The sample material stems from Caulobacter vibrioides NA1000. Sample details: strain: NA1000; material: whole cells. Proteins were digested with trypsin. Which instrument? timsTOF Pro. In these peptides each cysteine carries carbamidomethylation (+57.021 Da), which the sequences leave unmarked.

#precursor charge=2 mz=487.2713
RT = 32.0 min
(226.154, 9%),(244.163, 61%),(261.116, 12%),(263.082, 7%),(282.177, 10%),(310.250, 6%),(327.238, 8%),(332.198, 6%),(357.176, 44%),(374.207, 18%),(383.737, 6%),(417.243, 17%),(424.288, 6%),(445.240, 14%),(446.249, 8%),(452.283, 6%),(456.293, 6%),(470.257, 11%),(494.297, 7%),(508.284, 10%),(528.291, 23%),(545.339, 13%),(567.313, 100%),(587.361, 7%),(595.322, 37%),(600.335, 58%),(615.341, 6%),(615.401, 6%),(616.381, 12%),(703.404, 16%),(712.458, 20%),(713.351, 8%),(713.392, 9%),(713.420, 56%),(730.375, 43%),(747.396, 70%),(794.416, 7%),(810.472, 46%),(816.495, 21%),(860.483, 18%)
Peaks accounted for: int. PLAGLD 567.313; y2 244.163; y6 600.335; y7 713.420; y8 810.472; int. AGLD 357.176; b7 730.375; b3 374.207; b4 445.240; y2-H2O 226.154; int. PLAGL 452.283; b6 615.341
Top candidate: YPLAGLDPK - 99%
Monoisotopic mass: 972.5280 Da | Error: +0.0 ppm | Share of listed intensity explained: 54% | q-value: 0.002 | Source protein: DUF885 domain-containing protein (CCNA_03382, A0A0H3CCY9) | Protein positions: 317-325 | Specificity: one end was not made by the enzyme | Residues the ladder does not order: G5-L6, P8-K9